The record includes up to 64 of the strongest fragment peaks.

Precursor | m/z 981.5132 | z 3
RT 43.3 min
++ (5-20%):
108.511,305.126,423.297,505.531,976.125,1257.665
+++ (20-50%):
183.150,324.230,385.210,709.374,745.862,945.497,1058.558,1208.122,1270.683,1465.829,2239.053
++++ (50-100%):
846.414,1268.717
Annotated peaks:
| m/z | ion |
|---|---|
| 324.230 | internal-LPL |
| 423.297 | internal-PLLV |
| 846.414 | y8 |
| 945.497 | y9 |
| 1058.558 | y10 |
| 1268.717 | y12 |
Peptide candidates:
1. TVGIAYETIQQDNGALPLLVPMSEVAGR	0.60
Neutral mass: 2941.518 Da

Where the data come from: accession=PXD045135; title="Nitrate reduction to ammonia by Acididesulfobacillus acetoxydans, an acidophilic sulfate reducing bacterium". The sample analysed here came from Acididesulfobacillus acetoxydans. Cells sonicated, proteins reduced, alkylated, captured by protein aggregation capture, trypsin digested, C8 cleanup; nanoLC EASY-nLC1000 C18 50 min gradient, Orbitrap Exploris 480 DDA, MaxQuant LFQ. Recorded for this sample: strain: DSM 29876; material: cells; medium: anoxic basal medium with glycerol and yeast extract; time: mid-exponential phase; treatment: nitrate as electron acceptor (20 mM nitrate). Digestion was done with trypsin. Mass spectrometer: Orbitrap Exploris 480. Fragmentation method: HCD.